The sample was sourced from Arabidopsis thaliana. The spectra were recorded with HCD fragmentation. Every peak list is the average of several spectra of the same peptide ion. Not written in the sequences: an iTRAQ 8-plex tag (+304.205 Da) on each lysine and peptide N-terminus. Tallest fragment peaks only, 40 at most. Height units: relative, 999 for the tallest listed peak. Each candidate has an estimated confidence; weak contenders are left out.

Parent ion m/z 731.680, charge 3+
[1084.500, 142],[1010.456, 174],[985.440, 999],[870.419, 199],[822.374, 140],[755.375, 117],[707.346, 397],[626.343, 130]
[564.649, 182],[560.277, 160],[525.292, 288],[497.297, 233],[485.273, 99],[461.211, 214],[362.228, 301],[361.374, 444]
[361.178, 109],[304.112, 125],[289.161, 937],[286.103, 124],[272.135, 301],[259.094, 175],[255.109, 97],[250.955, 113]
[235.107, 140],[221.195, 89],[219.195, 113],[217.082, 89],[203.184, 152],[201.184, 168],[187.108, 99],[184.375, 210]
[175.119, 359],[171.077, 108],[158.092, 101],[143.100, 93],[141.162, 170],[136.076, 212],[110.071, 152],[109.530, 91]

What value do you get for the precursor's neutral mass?
Taking the proton mass 1.00728 off the m/z and then multiplying by 3 gives 2192.018 Da.

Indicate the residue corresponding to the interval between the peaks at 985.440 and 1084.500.
Spacing 99.060 -> valine (V), residue mass 99.068.

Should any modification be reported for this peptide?
None to report.

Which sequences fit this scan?
GYTEDDVVSTDFVGDNR
Confidence in the match: confident

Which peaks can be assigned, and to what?
y(1) (175.119); y(2) (289.161); y(4) (461.211); y(5) (560.277); y(6) (707.346); y(7) (822.374); y(9) (1010.456); b(1) (362.228); b(2) (525.292); b(3) (626.343); b(5) (870.419); b(6) (985.440); b(7) (1084.500); y(1)-NH3 (158.092); y(2)-NH3 (272.135); a(2) (497.297); int VS (187.108); int TD (217.082); int STD-H2O (286.103); int STD (304.112); imm Y (136.076)